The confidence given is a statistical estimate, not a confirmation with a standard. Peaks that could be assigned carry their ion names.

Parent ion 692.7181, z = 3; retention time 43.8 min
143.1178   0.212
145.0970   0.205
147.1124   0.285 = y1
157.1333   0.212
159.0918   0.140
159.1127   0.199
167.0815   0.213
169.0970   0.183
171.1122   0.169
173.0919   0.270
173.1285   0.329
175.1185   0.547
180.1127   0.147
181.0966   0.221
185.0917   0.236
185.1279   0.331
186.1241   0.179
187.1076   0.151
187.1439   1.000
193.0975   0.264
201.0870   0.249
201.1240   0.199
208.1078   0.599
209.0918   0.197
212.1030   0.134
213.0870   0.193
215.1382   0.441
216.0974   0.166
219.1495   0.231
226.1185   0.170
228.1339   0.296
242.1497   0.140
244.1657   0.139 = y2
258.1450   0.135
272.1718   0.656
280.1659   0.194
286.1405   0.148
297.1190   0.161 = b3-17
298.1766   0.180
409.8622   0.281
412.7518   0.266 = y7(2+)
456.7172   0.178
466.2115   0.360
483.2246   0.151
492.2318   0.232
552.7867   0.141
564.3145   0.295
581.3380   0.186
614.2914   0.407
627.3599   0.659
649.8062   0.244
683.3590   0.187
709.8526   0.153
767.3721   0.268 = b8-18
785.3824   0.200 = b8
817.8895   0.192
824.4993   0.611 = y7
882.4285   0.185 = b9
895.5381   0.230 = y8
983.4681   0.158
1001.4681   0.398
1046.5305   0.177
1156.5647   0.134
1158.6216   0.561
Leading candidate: QGQETAVAPSLVAPALNK[+57.0215]PK 35% or another sequence or form 65%

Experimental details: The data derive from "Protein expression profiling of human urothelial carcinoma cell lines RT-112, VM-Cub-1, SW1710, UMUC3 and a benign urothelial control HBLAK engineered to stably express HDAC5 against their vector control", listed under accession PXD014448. Organism: Homo sapiens. The sample: strain: UM-UC-3; material: cultured cells; genotype: empty vector control; health: urothelial carcinoma; medium: DMEM GlutaMAX with 10% fetal calf serum. Protease used: trypsin. Fragmentation by HCD; spectra measured on Q Exactive.